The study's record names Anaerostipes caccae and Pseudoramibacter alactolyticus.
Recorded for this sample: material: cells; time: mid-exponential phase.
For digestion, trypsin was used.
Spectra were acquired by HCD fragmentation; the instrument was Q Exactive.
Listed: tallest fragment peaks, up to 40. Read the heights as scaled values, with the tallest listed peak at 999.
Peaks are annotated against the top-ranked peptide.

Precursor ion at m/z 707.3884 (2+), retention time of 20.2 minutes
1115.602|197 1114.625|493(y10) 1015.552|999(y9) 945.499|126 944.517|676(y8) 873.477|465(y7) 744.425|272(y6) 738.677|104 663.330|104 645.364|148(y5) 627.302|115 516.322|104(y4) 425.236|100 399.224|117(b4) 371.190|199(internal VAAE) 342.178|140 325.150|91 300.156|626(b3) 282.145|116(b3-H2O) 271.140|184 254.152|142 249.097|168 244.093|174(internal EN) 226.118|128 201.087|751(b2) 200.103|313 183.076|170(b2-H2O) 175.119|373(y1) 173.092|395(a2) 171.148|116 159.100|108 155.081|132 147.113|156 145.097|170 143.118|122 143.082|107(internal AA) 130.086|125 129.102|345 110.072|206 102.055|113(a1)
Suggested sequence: EAVVAAEVENVKR
Estimated probability: 99%
Mods: none | Molecular formula: C60H104N18O21 | Mass error: -0.1 ppm | Matched intensity: 65% | Bond coverage: 9 of 12 | Protein match: Glutamate synthase (NADPH), homotetrameric (gltA, E6MJA8) | Position in protein: 191-203 | Taxon: Pseudoramibacter alactolyticus